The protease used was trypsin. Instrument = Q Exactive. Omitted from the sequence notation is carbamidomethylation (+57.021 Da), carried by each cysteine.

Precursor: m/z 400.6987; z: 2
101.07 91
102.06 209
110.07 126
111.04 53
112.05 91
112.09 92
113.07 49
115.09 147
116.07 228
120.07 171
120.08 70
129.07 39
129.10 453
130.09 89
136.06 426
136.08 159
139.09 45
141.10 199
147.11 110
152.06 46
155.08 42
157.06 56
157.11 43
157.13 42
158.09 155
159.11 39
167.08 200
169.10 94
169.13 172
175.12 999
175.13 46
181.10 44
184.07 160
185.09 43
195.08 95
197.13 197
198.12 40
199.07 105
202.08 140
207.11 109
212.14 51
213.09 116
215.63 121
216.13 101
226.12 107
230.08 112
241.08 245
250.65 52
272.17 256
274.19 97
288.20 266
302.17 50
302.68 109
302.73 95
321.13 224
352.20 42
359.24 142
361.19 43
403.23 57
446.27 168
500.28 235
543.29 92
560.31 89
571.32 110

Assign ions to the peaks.
175.12 -> y1 +R; 403.23 -> y3 +VE; 500.28 -> y4 +P; 250.65 -> y4^2; 571.32 -> y5 +A; 230.08 -> b2 +ND; 157.11 -> y1-H2O; 158.09 -> y1-NH3; 202.08 -> a2; 102.06 -> imm E; 112.09 -> imm R-NH3

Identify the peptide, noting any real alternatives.
NDAPVER
Chance of being right: 0.95

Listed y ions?
y1, y3, y4 and y5.

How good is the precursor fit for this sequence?
Theoretical m/z 400.6985; mass error +0.5 ppm.